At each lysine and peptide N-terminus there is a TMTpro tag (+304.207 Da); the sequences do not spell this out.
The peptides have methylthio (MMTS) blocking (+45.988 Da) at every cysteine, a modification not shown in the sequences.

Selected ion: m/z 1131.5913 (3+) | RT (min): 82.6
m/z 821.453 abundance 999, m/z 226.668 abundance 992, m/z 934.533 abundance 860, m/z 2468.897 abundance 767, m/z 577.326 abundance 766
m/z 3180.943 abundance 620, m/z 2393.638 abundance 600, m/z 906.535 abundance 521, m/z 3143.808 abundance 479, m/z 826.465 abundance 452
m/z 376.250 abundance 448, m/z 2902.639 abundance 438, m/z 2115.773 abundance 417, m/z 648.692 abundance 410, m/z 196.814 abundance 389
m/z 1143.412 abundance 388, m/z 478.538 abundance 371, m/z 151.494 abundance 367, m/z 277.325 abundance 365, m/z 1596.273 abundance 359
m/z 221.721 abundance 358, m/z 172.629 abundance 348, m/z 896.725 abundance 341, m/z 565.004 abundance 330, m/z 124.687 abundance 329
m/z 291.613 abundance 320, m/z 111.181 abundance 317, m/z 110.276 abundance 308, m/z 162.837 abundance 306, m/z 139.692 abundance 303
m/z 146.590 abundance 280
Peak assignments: b1 = 376.250 | b3 = 577.326 | b5 = 821.453 | y8 = 826.465 | a6 = 906.535 | b6 = 934.533
ID: ASNPFLPGGGPATGPSVTNPFQPAPPATLTLN (0.60); anything else (0.40)
Measured neutral mass: 3391.752 Da

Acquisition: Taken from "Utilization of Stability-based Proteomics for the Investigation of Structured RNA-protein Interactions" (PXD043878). Biological source: Homo sapiens. The proteins underwent trypsin digestion. Fragmentation: HCD; instrument: Orbitrap Exploris 480.